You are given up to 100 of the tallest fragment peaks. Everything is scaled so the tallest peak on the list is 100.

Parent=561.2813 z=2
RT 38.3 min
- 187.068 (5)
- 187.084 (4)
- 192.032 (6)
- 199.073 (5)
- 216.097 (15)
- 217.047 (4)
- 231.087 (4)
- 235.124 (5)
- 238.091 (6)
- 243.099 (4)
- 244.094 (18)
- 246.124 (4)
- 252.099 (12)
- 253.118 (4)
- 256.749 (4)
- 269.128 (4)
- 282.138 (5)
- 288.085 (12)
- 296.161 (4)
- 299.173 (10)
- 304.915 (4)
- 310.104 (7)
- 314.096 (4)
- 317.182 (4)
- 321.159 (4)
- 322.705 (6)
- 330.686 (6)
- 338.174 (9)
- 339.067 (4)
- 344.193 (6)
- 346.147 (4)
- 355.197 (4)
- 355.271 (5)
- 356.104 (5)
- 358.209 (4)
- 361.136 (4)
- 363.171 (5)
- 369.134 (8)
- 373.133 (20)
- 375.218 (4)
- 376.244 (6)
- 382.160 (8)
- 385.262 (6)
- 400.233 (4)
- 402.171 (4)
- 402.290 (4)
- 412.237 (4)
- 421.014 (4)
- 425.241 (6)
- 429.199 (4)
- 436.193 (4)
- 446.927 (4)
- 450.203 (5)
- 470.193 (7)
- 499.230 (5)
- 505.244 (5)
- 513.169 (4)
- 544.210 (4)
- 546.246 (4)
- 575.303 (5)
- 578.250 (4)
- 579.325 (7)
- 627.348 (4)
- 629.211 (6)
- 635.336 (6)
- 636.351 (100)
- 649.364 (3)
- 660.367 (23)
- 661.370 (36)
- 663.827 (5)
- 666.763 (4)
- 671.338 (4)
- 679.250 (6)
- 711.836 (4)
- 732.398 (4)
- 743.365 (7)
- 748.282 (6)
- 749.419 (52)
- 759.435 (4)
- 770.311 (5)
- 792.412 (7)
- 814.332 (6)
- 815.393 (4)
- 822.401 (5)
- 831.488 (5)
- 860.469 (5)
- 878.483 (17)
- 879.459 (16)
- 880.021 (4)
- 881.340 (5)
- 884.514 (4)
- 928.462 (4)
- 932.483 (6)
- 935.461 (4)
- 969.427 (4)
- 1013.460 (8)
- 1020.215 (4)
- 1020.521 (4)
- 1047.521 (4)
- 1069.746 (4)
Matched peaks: 579.325 y4; 636.351 y5; 749.419 y6; 375.218 y6^2; 878.483 y7; 244.094 b2; 373.133 b3; 321.159 y2-NH3; 732.398 y6-NH3; 860.469 y7-H2O; 356.104 b3-NH3; 216.097 a2; 299.173 internal LGQ; 429.199 internal EELG
Matches:
1. NEELGQLYR (98%)
Monoisotopic mass: 1120.5513 Da
Matched intensity: 35%
Backbone bonds with an ion: 4 of 8
Protein match: Pyridoxine-5'-phosphate oxidase (Pnpo, O88794)
Position in protein: 188-196
Protein's organism: Rattus norvegicus
Neutral mass: 1120.548 Da
Residues whose order the peaks leave open: N1-E2, Q6-R9

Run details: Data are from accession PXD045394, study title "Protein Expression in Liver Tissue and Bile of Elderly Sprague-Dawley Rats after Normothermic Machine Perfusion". The sample under study is from Rattus norvegicus. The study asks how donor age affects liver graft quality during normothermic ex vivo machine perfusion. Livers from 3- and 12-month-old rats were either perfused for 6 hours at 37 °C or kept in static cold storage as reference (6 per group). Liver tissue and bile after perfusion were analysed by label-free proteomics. Liver tissue homogenized and lyophilized; bile after 6 h perfusion; FASP digestion and desalting; nanoHPLC (UltiMate 3000) coupled to ESI-QTOF Impact II; ProteinScape label-free quantification, emPAI for bile. Experimental condition: strain: Sprague-Dawley; material: liver tissue. The proteins had been digested by trypsin. Acquisition was done on impact II.